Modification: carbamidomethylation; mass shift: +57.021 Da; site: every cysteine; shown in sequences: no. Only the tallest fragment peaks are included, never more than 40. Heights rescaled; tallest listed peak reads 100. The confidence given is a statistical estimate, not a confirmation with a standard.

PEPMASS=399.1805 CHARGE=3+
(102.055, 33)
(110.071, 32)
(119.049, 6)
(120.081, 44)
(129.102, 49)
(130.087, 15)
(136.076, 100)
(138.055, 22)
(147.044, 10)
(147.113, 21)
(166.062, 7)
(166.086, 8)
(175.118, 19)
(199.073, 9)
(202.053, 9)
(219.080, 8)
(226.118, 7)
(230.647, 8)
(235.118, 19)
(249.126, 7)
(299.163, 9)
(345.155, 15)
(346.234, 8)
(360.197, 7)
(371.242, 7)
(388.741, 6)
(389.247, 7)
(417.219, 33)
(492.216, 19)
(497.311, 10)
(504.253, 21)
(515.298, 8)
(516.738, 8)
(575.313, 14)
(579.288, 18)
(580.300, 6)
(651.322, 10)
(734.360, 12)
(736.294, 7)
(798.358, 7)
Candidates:
1) YPHM[+15.9949]FSGGQR (prob. 99%)
Mods: oxidation on M4
Chemical formula: C52H74N16O15S
Theoretical neutral mass: 1194.5240 Da
Precursor error: -3.6 ppm
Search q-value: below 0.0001
Order not fixed by the main ion series: P2-H3, G8-Q9
Annotated peaks:
- 110.071: imm H
- 120.081: imm F
- 136.076: imm Y
- 175.118: y1
- 235.118: int(PH)
- 360.197: y3
- 417.219: y4
- 504.253: y5
- 516.738: y9++
- 651.322: y6
- 734.360: y7-CH4SO
- 798.358: y7

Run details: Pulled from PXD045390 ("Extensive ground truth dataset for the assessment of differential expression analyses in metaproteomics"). The proteins had been digested by trypsin. Instrument = Orbitrap Exploris 480; fragmentation = HCD.